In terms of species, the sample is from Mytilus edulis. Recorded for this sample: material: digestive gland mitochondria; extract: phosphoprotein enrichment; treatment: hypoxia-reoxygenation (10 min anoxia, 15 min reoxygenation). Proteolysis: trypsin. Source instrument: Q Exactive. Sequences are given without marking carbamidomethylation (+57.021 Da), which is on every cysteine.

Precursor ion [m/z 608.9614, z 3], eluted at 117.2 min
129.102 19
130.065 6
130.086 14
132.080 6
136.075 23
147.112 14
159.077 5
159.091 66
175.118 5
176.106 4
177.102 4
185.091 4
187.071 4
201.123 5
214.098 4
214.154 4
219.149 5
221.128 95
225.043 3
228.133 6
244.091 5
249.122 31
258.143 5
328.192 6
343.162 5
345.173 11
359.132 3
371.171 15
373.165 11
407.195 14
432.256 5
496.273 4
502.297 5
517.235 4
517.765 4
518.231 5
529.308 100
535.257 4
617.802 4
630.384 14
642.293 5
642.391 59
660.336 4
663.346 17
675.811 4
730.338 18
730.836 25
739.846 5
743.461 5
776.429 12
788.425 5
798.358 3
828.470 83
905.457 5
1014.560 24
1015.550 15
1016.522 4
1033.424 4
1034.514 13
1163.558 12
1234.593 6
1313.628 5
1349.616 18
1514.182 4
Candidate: TFVQDAEEEIKQMEK (firm)
Modifications: none | Intensity explained: 37% | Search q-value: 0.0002 | Protein: Inverted formin-2 (MEDL_12791, A0A8S3QS70) | Location: 949-963 | Taxon: Mytilus edulis | Order not shown by the fragments: T1-F2, V3-Q4, M13-E14
Peak annotations: 129.102 (y1-H2O); 130.086 (y1-NH3); 147.112 (y1); 221.128 (a2); 249.122 (b2); 258.143 (y2-H2O); 343.162 (internal VQD); 407.195 (y3); 517.765 (y8 2+); 518.231 (y4-NH3); 535.257 (y4); 617.802 (y10 2+); 663.346 (y5); 730.338 (y12-H2O 2+); 730.836 (y12-NH3 2+); 776.429 (y6); 1034.514 (y8); 1163.558 (y9); 1234.593 (y10); 1349.616 (y11)